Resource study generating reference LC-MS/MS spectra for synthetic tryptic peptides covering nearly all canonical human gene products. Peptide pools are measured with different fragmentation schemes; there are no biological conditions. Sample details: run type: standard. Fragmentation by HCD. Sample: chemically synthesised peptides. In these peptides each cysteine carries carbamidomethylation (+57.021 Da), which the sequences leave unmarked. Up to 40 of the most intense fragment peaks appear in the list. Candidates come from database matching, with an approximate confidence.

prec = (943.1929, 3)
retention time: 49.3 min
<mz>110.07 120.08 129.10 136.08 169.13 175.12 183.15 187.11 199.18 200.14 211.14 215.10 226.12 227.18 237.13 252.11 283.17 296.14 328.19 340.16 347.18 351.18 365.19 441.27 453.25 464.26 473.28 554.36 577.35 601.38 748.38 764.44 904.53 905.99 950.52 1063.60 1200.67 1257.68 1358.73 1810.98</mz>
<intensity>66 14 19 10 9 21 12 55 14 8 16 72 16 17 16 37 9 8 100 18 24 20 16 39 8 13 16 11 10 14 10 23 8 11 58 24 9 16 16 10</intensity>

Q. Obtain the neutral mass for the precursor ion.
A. The neutral mass is 2826.557 Da, from (m/z − 1.00728) × 3.

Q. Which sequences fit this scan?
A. DVLLLVHNLPQNLTGHIWYKGQIR (99%)

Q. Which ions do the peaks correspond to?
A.
175.12 → y1
473.28 → y4
601.38 → y5
764.44 → y6
950.52 → y7
1063.60 → y8
1200.67 → y9
1257.68 → y10
1358.73 → y11
1810.98 → y15
905.99 → y15++
215.10 → b2
328.19 → b3
441.27 → b4
554.36 → b5
904.53 → b8
187.11 → a2
183.15 → internal-LP-CO
199.18 → internal-LL-CO
211.14 → internal-LP
226.12 → internal-PQ
227.18 → internal-LL
237.13 → internal-VH
252.11 → internal-HN
296.14 → internal-TGH
340.16 → internal-PQN
351.18 → internal-VHN
365.19 → internal-HNL
453.25 → internal-NLPQ
464.26 → internal-LVHN
110.07 → imm. H
136.08 → imm. Y

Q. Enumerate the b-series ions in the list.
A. b2, b3, b4, b5 and b8.

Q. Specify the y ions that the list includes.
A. y1, y4, y5, y6, y7, y8, y9, y10, y11 and y15.